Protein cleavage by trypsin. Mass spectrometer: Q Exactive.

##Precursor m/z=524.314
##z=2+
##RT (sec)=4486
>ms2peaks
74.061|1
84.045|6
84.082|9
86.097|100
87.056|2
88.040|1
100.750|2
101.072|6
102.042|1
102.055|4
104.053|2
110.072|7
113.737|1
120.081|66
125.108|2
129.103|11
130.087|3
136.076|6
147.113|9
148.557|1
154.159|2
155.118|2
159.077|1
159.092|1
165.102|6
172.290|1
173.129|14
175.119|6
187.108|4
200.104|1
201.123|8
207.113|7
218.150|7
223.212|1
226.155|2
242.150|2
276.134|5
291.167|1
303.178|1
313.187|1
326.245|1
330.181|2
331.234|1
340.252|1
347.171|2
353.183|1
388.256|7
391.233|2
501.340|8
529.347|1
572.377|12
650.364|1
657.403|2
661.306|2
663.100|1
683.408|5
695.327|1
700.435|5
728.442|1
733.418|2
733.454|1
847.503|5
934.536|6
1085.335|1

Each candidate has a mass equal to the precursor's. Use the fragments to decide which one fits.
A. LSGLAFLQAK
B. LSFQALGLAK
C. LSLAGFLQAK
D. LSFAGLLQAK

Option B, LSFQALGLAK. Counting the matched b and y ions gives 5 for A, 10 for B, 5 for C and 7 for D.

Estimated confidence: near certain
Fragment matches: 86.097 immonium L/I, 120.081 immonium F, 173.129 a2, 572.377 y6, 129.103 y1-H2O, 84.082 immonium K-NH3, 147.113 y1, 201.123 b2, 501.340 y5, 388.256 y4, 218.150 y2, 934.536 y9, 101.072 immonium Q, 84.045 immonium Q-NH3, 683.408 y7-NH3, 276.134 int. FQ, 700.435 y7, 847.503 y8, 130.087 y1-NH3, 347.171 int. FQA, 330.181 b3-H2O, 242.150 int. ALG, 331.234 y3, 313.187 int. QAL, 200.104 int. QA